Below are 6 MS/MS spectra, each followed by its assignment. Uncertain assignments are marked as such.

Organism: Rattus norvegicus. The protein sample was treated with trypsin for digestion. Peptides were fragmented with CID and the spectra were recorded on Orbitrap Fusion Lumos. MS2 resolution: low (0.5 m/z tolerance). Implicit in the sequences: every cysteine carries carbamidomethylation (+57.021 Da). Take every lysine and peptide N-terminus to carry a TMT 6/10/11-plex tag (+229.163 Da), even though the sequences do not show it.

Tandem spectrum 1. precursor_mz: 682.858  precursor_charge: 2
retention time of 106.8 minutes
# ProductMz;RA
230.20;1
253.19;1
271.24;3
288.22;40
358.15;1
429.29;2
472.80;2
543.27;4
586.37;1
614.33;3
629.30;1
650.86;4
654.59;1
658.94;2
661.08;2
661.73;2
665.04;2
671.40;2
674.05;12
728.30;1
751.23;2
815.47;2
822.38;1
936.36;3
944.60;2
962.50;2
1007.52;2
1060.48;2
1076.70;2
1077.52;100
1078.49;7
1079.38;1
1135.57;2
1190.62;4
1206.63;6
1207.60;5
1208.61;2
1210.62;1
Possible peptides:
* GAANAGGSFDLR (confidence 99%)
Fragment assignments: {"b10": 1077.52, "y2": 288.22, "parent-H2O++": 674.05, "b11": 1190.62, "b4": 543.27, "b5": 614.33, "y9": 936.36, "y2-NH3": 271.24, "b9": 962.50, "b6": 671.40, "y7": 751.23, "y10": 1007.52, "b8": 815.47, "b3": 429.29}

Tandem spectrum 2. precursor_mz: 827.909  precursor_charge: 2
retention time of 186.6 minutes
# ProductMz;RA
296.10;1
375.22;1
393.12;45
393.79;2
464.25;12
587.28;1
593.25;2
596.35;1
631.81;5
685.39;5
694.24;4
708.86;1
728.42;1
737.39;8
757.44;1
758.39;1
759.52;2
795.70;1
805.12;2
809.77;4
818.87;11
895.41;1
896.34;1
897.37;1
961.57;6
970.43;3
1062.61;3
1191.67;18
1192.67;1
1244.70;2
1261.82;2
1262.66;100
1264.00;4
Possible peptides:
* VAEGVFETEAPGGY (confidence 90%)
Fragment assignments: {"b10": 1262.66, "y4": 393.12, "b9": 1191.67, "y5": 464.25, "parent-H2O++": 818.87, "b7": 961.57, "b5": 685.39, "y7": 694.24, "b8": 1062.61, "y9": 970.43, "b10-H2O": 1244.70, "y6": 593.25, "b9 iso1": 1192.67, "y4-H2O": 375.22, "y3": 296.10}

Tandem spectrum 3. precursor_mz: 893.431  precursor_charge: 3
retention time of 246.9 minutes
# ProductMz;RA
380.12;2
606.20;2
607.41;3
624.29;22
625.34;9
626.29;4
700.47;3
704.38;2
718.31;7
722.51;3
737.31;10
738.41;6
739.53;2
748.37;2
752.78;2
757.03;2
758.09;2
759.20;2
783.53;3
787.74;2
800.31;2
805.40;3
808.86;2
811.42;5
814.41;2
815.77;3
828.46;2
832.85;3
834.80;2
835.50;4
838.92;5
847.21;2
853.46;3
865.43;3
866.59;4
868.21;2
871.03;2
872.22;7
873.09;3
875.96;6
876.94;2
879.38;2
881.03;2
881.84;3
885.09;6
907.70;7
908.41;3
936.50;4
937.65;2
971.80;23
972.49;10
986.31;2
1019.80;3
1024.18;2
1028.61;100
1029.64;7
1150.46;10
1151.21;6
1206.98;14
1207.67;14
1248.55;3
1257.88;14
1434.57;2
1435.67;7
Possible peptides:
* DRDPEEIEWDDLAQLPFLTM[Oxidation] (confidence 99%)
Fragment assignments: {"b14++": 971.80, "y5": 624.29, "b18++": 1206.98, "y6": 737.31, "b17++": 1150.46, "y5 iso1": 625.34, "b13++": 907.70, "y6 iso1": 738.41, "y8": 936.50, "y7": 865.43, "b9++": 700.47, "y5-H2O": 606.20, "b10++": 758.09, "y8 iso1": 937.65}

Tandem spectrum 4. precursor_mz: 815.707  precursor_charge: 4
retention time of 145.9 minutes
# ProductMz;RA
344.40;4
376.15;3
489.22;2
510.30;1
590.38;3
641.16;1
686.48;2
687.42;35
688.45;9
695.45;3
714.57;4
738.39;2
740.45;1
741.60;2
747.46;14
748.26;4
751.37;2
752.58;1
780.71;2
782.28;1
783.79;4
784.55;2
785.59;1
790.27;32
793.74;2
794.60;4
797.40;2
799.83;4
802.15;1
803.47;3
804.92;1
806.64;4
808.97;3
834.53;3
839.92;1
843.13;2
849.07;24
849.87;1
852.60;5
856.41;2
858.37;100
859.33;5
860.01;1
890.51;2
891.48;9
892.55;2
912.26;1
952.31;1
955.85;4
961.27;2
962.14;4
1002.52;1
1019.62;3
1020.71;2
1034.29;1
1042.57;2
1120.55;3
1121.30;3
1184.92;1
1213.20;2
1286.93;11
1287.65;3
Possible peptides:
* VGAVNADKHQSLGGQYGVQGFPTIK via the M+1 peak (confidence 85%)
* anything else (confidence 15%)
Fragment assignments: {"b21+++": 858.37, "y4": 687.42, "b19+++": 790.27, "b18+++": 747.46, "b21++": 1286.93, "y6": 891.48, "y4 iso1": 688.45, "y4++": 344.40, "y7": 1019.62, "y1": 376.15, "y5": 834.53, "y3": 590.38, "b18++": 1120.55, "y7 iso1": 1020.71, "b15++": 961.27, "y6 iso1": 892.55}

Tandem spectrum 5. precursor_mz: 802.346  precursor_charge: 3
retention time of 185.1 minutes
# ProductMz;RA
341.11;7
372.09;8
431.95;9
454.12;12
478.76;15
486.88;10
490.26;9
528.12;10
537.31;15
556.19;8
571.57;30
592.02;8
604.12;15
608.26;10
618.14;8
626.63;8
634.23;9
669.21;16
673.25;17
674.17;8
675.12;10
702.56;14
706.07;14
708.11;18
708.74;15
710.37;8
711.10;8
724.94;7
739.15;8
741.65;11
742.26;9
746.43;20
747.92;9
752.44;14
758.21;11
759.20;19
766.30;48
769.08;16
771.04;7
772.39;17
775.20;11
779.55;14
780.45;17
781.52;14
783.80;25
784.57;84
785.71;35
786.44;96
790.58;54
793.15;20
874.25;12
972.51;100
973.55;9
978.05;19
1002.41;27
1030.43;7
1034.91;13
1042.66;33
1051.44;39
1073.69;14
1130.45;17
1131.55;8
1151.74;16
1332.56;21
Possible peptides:
* DNLTLWTSDQQDDD[Dehydrated]GGEGNN (confidence 15%)
* DNLTLWTSDQQDD[Dehydrated]DGGEGNN (confidence 15%)
* anything else (confidence 70%)
Fragment assignments for the leading candidate: {"b6": 972.51, "b5": 786.44, "b11++": 766.30, "b17++": 1051.44, "b17-H2O++": 1042.66, "y10": 1002.41, "y13": 1332.56, "b16-H2O++": 978.05, "y8": 759.20, "y11": 1130.45, "b4": 673.25, "b7": 1073.69, "b10++": 702.56, "y9": 874.25, "b6 iso1": 973.55, "y5": 490.26, "y8-NH3": 742.26, "b4 iso1": 674.17, "y11 iso1": 1131.55}

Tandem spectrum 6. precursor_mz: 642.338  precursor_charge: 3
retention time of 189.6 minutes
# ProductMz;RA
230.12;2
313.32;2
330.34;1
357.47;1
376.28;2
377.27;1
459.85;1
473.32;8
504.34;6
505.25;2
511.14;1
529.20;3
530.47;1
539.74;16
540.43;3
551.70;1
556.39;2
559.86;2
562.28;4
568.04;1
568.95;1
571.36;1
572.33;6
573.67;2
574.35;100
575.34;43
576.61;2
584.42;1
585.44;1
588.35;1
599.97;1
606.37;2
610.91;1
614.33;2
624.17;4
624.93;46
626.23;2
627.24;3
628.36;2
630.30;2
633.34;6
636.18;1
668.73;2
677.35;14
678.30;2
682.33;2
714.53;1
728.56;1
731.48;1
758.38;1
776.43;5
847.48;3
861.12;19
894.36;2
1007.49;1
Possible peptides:
* SSDPDYLAAVDKW (confidence 90%)
Fragment assignments: {"b10++": 624.93, "b12++": 861.12, "b8++": 539.74, "y3": 677.35, "b7++": 504.34, "y4": 776.43, "y2": 562.28, "y5": 847.48, "a2": 376.28, "y3 iso1": 678.30, "b11++": 682.33}